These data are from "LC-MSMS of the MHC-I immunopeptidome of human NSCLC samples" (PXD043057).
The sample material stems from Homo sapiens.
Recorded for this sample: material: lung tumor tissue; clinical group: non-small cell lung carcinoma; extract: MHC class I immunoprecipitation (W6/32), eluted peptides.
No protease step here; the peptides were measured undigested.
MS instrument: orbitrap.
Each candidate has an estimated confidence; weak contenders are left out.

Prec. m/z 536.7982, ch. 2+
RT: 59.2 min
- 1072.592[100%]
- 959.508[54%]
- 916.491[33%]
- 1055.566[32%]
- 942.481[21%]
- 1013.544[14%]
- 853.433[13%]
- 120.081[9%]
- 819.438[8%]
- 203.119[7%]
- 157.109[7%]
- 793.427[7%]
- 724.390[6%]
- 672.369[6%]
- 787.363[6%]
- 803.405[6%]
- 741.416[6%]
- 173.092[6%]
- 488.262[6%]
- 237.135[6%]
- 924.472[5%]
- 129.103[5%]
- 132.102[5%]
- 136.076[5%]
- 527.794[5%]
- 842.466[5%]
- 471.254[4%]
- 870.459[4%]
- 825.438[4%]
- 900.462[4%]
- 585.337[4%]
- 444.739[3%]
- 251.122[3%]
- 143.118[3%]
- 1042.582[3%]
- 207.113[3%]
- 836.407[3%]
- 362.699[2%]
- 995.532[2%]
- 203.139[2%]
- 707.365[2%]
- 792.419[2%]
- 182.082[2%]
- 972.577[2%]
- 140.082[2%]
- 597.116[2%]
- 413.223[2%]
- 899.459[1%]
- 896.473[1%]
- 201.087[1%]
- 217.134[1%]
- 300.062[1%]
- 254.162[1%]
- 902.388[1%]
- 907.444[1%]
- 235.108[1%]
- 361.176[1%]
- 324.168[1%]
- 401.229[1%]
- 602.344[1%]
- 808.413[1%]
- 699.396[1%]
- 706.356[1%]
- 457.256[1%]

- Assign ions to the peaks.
  y1	132.102
y2	203.139
y5	585.337
y6	672.369
y7	819.438
y8	916.491
b2	254.162
b3	401.229
b4	488.262
b6	741.416
b7	870.459
b8 2+	471.254
y8-NH3	899.459
b2-NH3	237.135
b6-NH3	724.390
b6-NH3 2+	362.699
b7-NH3	853.433
b8-NH3	924.472
a7	842.466
p-H2O 2+	527.794
p	1072.592
imm F	120.081

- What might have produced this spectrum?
  RPFSPREAL
Match probability: 0.99
Other candidates: none close